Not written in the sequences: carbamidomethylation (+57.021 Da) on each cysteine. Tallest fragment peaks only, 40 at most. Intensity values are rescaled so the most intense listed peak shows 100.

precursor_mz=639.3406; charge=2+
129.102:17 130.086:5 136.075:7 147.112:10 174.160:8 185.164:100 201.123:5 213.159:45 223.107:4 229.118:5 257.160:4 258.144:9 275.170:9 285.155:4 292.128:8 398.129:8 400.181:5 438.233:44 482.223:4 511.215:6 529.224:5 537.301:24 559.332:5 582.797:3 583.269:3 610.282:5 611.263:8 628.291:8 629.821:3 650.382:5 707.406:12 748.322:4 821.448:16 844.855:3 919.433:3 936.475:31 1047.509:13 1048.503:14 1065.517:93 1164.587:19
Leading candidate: IVEDNGLVYQK
Posterior probability: 99%
Mods: none; Chemical formula: C57H92N14O19; Intensity explained: 90%; Bonds covered: 10 of 10; Source protein: Lipase 4 (LIP4, Q9P8W1); Protein positions: 317-327; Taxon: Candida albicans; Neutral mass: 1276.667 Da
Ion assignments:
129.102 17 y1-H2O
130.086 5 y1-NH3
136.075 7 Y immonium
147.112 10 y1
174.160 8 unknown
185.164 100 a2
201.123 5 internal VE-CO
213.159 45 b2
223.107 4 unknown
229.118 5 internal VE
257.160 4 y2-H2O
258.144 9 y2-NH3
275.170 9 y2
285.155 4 internal NGL
292.128 8 internal YQ
398.129 8 unknown
400.181 5 internal DNGL
438.233 44 y3
482.223 4 unknown
511.215 6 unknown
529.224 5 unknown
537.301 24 y4
559.332 5 unknown
582.797 3 y10 2+
583.269 3 unknown
610.282 5 b6-H2O
611.263 8 b6-NH3
628.291 8 b6
629.821 3 unknown
650.382 5 y5
707.406 12 y6
748.322 4 unknown
821.448 16 y7
844.855 3 unknown
919.433 3 unknown
936.475 31 y8
1047.509 13 y9-H2O
1048.503 14 y9-H2O M+1
1065.517 93 y9
1164.587 19 y10

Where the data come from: Species of origin: Candida albicans. Biofilm EVs (20 µg protein) lysed in SDS with sonication, TCA precipitated, SP3 bead cleanup, DTT/IAA, Trypsin/Lys-C digestion; nanoLC (PepMap C18) coupled to Q Exactive, data-dependent MS/MS, Mascot search against Swiss-Prot Fungi. Experimental condition: strain: SC5314; material: biofilm-derived extracellular vesicles; medium: RPMI 1640 with HEPES; time: 48 h biofilm growth. Proteins were digested with trypsin. Instrument: Q Exactive HF.